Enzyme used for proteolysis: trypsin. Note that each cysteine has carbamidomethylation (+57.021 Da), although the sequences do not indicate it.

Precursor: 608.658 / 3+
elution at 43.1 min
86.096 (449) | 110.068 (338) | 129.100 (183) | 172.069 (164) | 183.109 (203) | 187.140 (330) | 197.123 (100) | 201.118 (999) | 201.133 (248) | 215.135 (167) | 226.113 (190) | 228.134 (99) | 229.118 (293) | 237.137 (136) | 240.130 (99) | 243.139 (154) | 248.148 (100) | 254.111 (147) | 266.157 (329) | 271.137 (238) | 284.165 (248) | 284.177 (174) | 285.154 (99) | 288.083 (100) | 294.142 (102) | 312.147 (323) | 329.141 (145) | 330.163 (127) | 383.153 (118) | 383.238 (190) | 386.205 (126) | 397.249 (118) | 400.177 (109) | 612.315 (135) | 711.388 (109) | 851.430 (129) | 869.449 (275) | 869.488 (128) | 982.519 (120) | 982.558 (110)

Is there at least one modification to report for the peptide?
No, nothing to report.

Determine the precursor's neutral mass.
1822.952 Da, from (m/z − 1.00728) × 3.

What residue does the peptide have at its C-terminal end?
K (lysine).

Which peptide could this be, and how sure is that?
DLTINGVEIGTVNDVHK (0.99)

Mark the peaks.
201.118 → a2
86.096 → L/I immonium
187.140 → internal LT-CO
266.157 → y2-H2O
312.147 → b3-H2O
229.118 → b2
869.449 → y8
271.137 → internal NGV
383.238 → y3
129.100 → y1-H2O
284.177 → y2
215.135 → internal LT
172.069 → internal NG
243.139 → internal EI
329.141 → internal VND
237.137 → internal VH
612.315 → y5
851.430 → y8-H2O
330.163 → b3
386.205 → internal TING
982.519 → y9
400.177 → internal NGVE
711.388 → y6
228.134 → internal IN
285.154 → internal ING

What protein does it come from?
Flagellin (RGC53_02155, A0A293SZ27, Helicobacter pylori), residues 261 to 277; number of other genes with the same peptide: 4.

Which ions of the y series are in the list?
y2, y3, y5, y6, y8 and y9.